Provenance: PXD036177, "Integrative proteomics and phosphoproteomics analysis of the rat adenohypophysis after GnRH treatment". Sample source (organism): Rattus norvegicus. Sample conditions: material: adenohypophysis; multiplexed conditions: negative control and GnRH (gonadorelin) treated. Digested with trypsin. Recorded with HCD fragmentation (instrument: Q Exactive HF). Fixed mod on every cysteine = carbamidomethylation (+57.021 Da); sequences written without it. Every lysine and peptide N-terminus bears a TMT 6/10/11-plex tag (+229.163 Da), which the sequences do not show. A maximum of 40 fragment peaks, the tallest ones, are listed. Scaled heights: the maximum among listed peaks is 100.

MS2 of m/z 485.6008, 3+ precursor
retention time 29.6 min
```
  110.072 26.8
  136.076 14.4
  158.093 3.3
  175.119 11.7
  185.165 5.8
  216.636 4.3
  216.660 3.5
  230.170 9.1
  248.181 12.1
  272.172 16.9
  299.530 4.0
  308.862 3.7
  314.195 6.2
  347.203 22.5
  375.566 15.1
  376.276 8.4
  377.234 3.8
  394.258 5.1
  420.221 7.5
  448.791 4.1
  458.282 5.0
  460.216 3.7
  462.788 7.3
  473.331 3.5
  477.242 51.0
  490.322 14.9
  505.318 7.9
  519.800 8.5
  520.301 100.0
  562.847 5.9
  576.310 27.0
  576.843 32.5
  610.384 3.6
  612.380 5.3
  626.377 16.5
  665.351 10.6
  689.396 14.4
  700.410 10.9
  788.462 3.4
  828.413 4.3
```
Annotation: 110.072 -> imm(H) | 136.076 -> imm(Y) | 230.170 -> whole tag | 314.195 -> b3(2+) | 376.276 -> y1 | 377.234 -> b1 | 490.322 -> b2 | 505.318 -> y2 | 665.351 -> y3 | 828.413 -> y4
Call: FLHYCEK [0.99]
Modified residues: only the fixed ones
Chemical formula: C62[13C]8H105N13[15N]2O16S
Calculated monoisotopic mass: 1453.7794 Da
From protein: Nesprin-2 (Syne2, A0A8I5ZNW6)